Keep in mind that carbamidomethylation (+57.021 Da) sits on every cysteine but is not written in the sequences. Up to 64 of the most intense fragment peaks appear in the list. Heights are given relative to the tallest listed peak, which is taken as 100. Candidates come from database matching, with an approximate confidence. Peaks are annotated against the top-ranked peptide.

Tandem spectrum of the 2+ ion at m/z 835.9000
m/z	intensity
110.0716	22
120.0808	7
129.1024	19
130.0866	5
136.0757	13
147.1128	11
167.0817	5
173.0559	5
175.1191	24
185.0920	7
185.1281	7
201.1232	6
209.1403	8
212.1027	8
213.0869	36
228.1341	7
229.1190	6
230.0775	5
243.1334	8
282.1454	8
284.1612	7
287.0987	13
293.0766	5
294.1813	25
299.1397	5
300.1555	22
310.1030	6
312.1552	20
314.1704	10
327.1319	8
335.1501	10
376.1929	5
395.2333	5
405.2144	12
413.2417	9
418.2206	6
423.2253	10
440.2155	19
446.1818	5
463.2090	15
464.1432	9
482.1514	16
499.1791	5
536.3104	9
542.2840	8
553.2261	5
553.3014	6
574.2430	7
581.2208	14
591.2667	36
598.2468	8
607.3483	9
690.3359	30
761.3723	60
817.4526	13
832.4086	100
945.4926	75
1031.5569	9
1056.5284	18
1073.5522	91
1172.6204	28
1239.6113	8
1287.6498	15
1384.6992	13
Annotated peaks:
832.4086 y7
1073.5522 y9
945.4926 y8
761.3723 y6
213.0869 int. PD
591.2667 y4
690.3359 y5
1172.6204 y10
175.1191 y1
312.1552 int. PDV
440.2155 int. PDVQ
1056.5284 y9-NH3
482.1514 b5-NH3
463.2090 y3
1287.6498 y11
581.2208 b6-NH3
287.0987 b3
1384.6992 y12
335.1501 y2
327.1319 int. DNP
598.2468 b6
212.1027 int. NP
228.1341 int. VQ
185.1281 int. LA
574.2430 y4-NH3
185.0920 int. PD-CO
553.3014 int. PDVQL
173.0559 b2
230.0775 int. DN
446.1818 y3-NH3
499.1791 b5
Hits: {"GDNPDVQLAAVQQCR": 0.99}
Calculated mass: 1669.7842 Da
Matched intensity: 69%
Bonds covered: 13 of 14
Source protein: Importin subunit alpha (LOC126912176, A0A2H1V517)
Location: 79-93
Taxon: Spodoptera frugiperda
Precursor neutral mass: 1669.785 Da
Order not fixed by the main ion series: G1-D2

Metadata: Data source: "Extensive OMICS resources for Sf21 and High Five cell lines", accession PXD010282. The study's record names Spodoptera frugiperda and Trichoplusia ni. Sample details: strain: Sf21; material: cells; extract: tryptic peptides, high pH reversed-phase prefractionated; method: MaxQuant Andromeda peak list, HCD FTMS. The protease here was trypsin. Multiply charged fragments may be listed at their singly charged m/z, since the data were charge-deconvoluted.